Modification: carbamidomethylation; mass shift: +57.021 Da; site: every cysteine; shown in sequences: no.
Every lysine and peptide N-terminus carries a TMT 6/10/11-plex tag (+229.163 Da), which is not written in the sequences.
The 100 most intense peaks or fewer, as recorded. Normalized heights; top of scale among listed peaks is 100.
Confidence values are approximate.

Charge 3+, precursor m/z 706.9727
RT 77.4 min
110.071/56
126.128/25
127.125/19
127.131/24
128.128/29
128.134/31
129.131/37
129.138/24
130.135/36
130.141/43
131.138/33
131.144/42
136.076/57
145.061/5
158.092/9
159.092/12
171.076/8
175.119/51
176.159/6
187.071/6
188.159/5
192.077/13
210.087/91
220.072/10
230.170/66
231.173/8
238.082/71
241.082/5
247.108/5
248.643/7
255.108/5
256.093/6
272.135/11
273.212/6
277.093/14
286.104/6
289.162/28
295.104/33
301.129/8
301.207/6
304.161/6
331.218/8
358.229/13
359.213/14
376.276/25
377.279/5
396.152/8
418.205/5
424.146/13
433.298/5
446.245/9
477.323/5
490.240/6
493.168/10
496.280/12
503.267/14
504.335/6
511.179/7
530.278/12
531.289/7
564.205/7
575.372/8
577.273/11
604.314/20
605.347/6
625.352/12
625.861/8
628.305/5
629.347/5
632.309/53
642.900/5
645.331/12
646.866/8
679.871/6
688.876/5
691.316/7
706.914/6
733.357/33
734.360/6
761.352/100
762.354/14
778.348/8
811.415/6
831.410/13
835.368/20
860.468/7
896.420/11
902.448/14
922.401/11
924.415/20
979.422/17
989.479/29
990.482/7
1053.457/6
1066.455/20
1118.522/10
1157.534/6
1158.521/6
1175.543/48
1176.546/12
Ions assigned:
175.119	y1
304.161	y2
490.240	y3
577.273	y4
691.316	y5
778.348	y6
835.368	y7
922.401	y8
979.422	y9
1066.455	y10
359.213	b1
446.245	b2
503.267	b3
632.309	b4
761.352	b5
924.415	b6
1053.457	b7
158.092	y1-NH3
331.218	a1
604.314	a4
733.357	a5
896.420	a6
136.076	Y immonium
159.092	W immonium
230.170	intact tag
126.128	reporter
127.125	reporter
127.131	reporter
128.128	reporter
128.134	reporter
129.131	reporter
129.138	reporter
130.135	reporter
130.141	reporter
131.138	reporter
131.144	reporter
231.173	intact tag 13C
734.360	a5 13C
762.354	b5 13C
Hits:
* ESGEEYESGSGSNSWER [near certain, 99%]
Calculated monoisotopic mass: 2117.8977 Da; Precursor error: -0.7 ppm; Cleavages seen: 16 of 16; Taxon: Homo sapiens; Precursor neutral mass: 2117.896 Da; Stretches of unproven order: none

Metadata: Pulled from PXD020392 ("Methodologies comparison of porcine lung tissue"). Derived from Sus scrofa domesticus. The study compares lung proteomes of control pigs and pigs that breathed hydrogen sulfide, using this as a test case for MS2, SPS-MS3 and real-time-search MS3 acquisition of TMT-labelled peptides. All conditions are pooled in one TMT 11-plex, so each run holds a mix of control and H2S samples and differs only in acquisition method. Sample conditions: material: lung tissue; tmt mix: control and hydrogen sulfide inhalation lung samples; fraction: fraction 4. The proteins underwent trypsin digestion. Which instrument and fragmentation? Orbitrap Fusion Lumos and HCD.